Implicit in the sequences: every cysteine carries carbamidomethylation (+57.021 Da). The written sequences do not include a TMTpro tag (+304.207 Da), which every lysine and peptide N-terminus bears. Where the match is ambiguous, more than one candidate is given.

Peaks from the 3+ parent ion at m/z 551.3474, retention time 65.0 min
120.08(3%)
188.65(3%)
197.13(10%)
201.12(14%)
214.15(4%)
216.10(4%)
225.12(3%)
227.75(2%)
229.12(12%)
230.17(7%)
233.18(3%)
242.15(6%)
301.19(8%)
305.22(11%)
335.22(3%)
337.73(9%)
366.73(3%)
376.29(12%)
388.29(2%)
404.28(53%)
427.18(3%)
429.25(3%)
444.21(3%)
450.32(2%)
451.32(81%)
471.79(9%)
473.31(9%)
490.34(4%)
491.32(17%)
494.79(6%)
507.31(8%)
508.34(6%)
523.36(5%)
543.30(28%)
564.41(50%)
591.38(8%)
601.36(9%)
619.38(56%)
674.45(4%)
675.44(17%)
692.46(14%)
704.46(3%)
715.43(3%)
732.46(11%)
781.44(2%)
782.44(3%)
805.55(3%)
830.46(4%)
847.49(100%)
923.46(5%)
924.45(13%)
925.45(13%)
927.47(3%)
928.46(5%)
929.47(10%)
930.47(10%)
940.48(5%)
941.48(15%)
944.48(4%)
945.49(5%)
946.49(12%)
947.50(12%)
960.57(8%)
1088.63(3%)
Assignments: 451.32 -> y1 +K, 564.41 -> y2 +I, 692.46 -> y3 +Q, 805.55 -> y4 +I, 404.28 -> b1 +V, 491.32 -> b2 +S, 619.38 -> b3 +Q, 732.46 -> b4 +L, 847.49 -> b5 +D, 960.57 -> b6 +I, 1088.63 -> b7 +Q, 674.45 -> y3-H2O, 675.44 -> y3-NH3, 473.31 -> b2-H2O, 601.36 -> b3-H2O, 715.43 -> b4-NH3, 830.46 -> b5-NH3, 376.29 -> a1, 591.38 -> a3, 704.46 -> a4, 201.12 -> int LD-CO, 214.15 -> int QL-CO, 216.10 -> int SQ, 229.12 -> int LD, 242.15 -> int QL, 444.21 -> int SQLD, 305.22 -> cleaved tag
Call: VSQLDIQIK [99%]
Chemical formula: C62[13C]14H132N14[15N]4O21 | Explained intensity: 68% | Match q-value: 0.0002 | From protein: Early endosome antigen 1 (EEA1, Q15075) | Position in protein: 637-645 | Taxon: Homo sapiens

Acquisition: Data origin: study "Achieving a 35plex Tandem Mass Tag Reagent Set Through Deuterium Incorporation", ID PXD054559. The sample was sourced from Homo sapiens. Sample details: material: cells. Digested with trypsin. Fragmentation used: HCD.